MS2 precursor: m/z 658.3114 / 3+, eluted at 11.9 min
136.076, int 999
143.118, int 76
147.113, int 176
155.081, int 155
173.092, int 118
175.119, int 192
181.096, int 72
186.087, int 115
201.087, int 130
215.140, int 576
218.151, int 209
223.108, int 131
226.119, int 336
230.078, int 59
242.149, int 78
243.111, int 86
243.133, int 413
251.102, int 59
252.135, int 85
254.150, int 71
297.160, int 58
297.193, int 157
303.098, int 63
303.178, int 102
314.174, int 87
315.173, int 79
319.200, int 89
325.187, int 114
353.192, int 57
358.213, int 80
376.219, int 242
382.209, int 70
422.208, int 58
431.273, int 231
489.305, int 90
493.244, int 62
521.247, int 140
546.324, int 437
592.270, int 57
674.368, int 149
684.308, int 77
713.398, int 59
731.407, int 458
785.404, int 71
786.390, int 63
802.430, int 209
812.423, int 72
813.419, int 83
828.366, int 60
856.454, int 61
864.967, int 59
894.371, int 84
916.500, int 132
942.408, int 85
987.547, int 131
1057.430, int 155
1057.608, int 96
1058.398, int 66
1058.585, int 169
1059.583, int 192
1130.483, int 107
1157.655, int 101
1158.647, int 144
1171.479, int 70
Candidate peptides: {"YSNRYGSNDNAGQGLGTAK": 0.99}
Modifications: none; Elemental formula: C81H125N27O31; Backbone bonds with an ion: 14 of 18; Protein: Alginate export domain-containing protein (NITMOv2_4425, A0A0K2GIM6); Precursor neutral mass: 1971.912 Da; Specificity: one end was not made by the enzyme
Explained peaks: 136.08: Y immonium, 147.11: y1, 155.08: TA-H2O internal, 173.09: TA internal, 186.09: NA internal, 218.15: y2, 223.11: a2, 230.08: ND internal, 243.11: NAG internal, 251.10: b2, 319.20: y3, 358.21: y4-H2O, 376.22: y4, 489.31: y5, 521.25: b4, 546.32: y6, 684.31: b5, 713.40: y8-H2O, 731.41: y8, 785.40: y9-NH3, 802.43: y9, 828.37: b7, 916.50: y10, 942.41: b8, 1057.43: b9, 1171.48: b10

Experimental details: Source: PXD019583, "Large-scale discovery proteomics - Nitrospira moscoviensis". The specimen is from Nitrospira moscoviensis. Peptides were generated by digestion with trypsin. Instrument of acquisition: Q Exactive.